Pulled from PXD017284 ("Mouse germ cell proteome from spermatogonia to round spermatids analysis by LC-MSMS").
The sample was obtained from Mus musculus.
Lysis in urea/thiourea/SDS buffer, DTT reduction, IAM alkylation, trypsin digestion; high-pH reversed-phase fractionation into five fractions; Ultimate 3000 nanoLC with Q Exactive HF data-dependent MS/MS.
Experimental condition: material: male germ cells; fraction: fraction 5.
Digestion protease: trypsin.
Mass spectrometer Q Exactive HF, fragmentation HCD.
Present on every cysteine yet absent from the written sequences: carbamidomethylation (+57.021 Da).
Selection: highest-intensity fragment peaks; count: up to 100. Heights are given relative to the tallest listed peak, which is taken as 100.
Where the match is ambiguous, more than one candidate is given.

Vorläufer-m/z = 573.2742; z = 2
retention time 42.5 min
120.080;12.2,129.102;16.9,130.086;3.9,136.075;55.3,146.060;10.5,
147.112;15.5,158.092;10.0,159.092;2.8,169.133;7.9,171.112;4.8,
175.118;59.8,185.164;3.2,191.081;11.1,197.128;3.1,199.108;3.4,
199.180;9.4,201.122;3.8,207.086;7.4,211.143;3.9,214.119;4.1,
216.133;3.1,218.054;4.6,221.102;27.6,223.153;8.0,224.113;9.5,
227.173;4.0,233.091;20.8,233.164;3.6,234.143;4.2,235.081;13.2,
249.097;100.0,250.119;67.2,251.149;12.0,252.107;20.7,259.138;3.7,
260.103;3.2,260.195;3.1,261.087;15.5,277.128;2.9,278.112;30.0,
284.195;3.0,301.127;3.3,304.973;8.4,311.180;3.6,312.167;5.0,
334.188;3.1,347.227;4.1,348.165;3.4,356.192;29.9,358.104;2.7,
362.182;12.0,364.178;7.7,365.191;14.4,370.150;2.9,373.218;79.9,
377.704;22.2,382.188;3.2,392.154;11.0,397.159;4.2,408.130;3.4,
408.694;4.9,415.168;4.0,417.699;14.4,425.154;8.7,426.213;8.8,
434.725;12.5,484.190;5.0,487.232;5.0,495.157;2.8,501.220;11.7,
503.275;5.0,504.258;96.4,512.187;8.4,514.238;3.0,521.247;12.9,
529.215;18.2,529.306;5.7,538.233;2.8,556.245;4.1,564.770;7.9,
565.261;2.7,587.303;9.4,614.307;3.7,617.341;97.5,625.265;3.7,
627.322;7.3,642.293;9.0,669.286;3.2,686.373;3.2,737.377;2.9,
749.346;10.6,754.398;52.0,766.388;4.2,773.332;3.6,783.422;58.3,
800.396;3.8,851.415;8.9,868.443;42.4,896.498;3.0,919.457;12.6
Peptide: NYNHLMPTR [99%]
Calculated monoisotopic mass: 1144.5448 Da
Precursor error: -9.5 ppm
Share of listed intensity explained: 60%
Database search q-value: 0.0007
Organism: Mus musculus
Neutral mass: 1144.534 Da
Peptide ends: one end was not made by the enzyme
Residues whose order the peaks leave open: N1-Y2, P7-T8
Annotation:
136.075: imm(Y)
158.092: y1-17
171.112: int PT-28
175.118: y1
199.108: int PT
223.153: int HL-28
224.113: int NH-28
250.119: a2
251.149: int HL
252.107: int NH
259.138: y2-17
260.103: b2-18
261.087: b2-17
278.112: b2
356.192: y3-17
365.191: int NHL
373.218: y3
377.704: y6(2+)
382.188: int HLM
392.154: b3
415.168: int YNH
426.213: y7-17(2+)
434.725: y7(2+)
487.232: y4-17
501.220: a4
504.258: y4
512.187: b4-17
529.215: b4
564.770: precursor-17(2+)
617.341: y5
625.265: b5-17
642.293: b5
737.377: y6-17
754.398: y6
773.332: b6
851.415: y7-17
868.443: y7